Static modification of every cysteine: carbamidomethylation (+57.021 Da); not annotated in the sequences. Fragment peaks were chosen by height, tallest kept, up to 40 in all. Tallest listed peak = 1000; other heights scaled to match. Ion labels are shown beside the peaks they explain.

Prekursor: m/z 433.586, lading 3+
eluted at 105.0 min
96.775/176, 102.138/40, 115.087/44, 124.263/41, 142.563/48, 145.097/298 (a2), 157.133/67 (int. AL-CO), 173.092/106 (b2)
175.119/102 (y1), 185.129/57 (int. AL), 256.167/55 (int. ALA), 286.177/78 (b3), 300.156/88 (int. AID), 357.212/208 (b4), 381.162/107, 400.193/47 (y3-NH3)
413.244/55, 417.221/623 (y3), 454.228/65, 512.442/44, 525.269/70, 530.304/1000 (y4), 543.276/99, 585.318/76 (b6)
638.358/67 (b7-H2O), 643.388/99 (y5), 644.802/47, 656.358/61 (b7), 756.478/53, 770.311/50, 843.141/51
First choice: TALAIDAIINQR
Certainty: 99%
Molecular formula: C56H99N17O18; Calculated monoisotopic mass: 1297.7354 Da; Intensity explained: 75%; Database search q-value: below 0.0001; Protein match: ATP synthase subunit alpha (atpA, P0ABB2); Residues: 176-187; Taxon: Escherichia coli; Observed mass: 1297.736 Da; Order not shown by the fragments: T1-A2, I5-D6, N10-Q11

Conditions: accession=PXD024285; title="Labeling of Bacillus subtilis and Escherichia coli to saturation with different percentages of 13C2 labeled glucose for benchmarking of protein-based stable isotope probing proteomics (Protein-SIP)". Species in the dataset: Escherichia coli and Bacillus subtilis subsp. subtilis 6051-HGW. The sample: strain: K12; material: cells; medium: M9 minimal medium with glucose; treatment: glucose-2-13C labeling; dose: 0% 13C2 glucose (natural abundance). The sample was digested using trypsin. For these measurements the instrument was Q Exactive Plus and fragmentation was done by HCD.